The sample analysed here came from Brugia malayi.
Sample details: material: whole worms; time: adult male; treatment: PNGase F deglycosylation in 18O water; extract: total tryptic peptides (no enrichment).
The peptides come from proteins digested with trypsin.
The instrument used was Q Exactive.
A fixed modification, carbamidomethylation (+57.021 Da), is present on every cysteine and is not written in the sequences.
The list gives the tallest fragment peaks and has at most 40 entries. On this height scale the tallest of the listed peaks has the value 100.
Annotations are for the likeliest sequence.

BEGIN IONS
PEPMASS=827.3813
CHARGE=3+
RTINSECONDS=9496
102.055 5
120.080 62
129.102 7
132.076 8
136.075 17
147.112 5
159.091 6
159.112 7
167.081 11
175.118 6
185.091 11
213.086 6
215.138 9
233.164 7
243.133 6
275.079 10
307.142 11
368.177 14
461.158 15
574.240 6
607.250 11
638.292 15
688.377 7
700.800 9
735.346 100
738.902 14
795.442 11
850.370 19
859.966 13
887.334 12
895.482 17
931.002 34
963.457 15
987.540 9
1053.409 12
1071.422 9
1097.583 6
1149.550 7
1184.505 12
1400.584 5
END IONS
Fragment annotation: y1 +K = 147.112, y2 +C = 307.142, y5 +PSF = 638.292, y6 +P = 735.346, y6++ = 368.177, y7 +D = 850.370, y8 +L = 963.457, y10 +SV = 1149.550, b2 +LE = 243.133, b8 = 887.334, b10 +PS = 1071.422, b11 +I = 1184.505, y1-H2O = 129.102, b10-H2O = 1053.409, b13-H2O = 1400.584, a2 = 215.138, int PS-H2O = 167.081, int PS = 185.091, int DP = 213.086, immonium E = 102.055, immonium F = 120.080
First choice: LENQGDDDPSIFSVLDPPSFCK
Match confidence: 99%
Modified residues: only the fixed ones
Molecular formula: C108H162N26O39S
Matched intensity: 62%
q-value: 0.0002
From protein: Bm12956 (Bm12956, A0A0K0IWE1)
Position in protein: 124-145
Order taken from the database: L1-E2, N3-D8, P9-S10, S13-V14, P18-F20